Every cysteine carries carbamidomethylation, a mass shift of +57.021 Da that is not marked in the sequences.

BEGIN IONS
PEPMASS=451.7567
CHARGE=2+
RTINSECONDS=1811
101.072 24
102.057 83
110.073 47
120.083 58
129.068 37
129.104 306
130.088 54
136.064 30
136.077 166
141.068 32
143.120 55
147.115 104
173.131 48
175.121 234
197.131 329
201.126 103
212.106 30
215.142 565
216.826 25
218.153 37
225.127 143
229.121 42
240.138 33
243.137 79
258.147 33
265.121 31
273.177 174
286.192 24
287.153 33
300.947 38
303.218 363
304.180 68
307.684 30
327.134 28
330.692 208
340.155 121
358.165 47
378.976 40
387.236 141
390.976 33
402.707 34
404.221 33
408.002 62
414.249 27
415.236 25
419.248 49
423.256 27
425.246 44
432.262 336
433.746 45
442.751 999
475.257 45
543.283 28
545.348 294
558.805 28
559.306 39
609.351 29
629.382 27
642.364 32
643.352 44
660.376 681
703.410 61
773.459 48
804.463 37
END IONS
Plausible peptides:
#1 ELDLEKR (confident)
Molecular formula: C38H67N11O14; Theoretical neutral mass: 901.4869 Da; Mass error: +13.2 ppm; Matched intensity: 68%; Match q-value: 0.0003; Observed mass: 901.499 Da
Marked peaks: y1 (175.121), y2 (303.218), y3 (432.262), y4 (545.348), y4(2+) (273.177), y5 (660.376), y5(2+) (330.692), y6 (773.459), y6(2+) (387.236), b2 (243.137), b3 (358.165), y2-17 (286.192), y3-18 (414.249), y3-17 (415.236), y5-18 (642.364), y5-17 (643.352), b2-18 (225.127), b3-18 (340.155), a1 (102.057), a2 (215.142), precursor-18(2+) (442.751), LD-28 internal (201.126), LD internal (229.121), EK-18 internal (240.138), EK internal (258.147)

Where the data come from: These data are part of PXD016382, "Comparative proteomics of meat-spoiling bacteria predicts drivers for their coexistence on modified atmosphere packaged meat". Recorded for this sample: material: bacterial cells; medium: meat simulation medium; time: exponential growth phase. Proteolysis: trypsin. Instrument used: Q Exactive HF-X. Fragmentation used: HCD.